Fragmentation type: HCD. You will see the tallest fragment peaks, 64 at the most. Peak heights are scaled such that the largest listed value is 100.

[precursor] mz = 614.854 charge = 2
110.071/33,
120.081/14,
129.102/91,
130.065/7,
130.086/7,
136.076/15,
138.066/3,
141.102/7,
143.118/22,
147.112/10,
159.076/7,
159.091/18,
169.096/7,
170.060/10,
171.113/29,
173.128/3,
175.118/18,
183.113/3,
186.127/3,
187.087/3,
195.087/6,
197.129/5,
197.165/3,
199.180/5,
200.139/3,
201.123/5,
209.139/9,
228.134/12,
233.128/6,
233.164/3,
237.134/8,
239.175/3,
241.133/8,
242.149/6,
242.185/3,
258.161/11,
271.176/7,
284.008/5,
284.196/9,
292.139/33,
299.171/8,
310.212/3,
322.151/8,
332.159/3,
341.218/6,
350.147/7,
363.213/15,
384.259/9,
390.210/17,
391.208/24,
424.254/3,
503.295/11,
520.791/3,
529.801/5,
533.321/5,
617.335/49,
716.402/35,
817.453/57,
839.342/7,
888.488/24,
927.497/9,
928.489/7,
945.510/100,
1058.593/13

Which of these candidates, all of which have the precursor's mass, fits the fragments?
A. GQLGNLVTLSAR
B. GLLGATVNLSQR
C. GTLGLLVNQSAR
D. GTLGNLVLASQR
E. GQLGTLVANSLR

B fits best. Matched b and y ion counts: 2 for A, 13 for B, 2 for C, 3 for D and 2 for E.

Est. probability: 0.99
Fragment annotation:
mz,ion
143.118,a2
171.113,b2
173.128,internal TV-CO
175.118,y1
183.113,internal TV-H2O
200.139,internal NL-CO
201.123,internal TV
228.134,internal NL
242.149,internal LGA
284.196,b3
341.218,b4
390.210,y3
503.295,y4
520.791,y10-H2O++
529.801,y10++
617.335,y5
716.402,y6
817.453,y7
888.488,y8
927.497,y9-H2O
928.489,y9-NH3
945.510,y9
1058.593,y10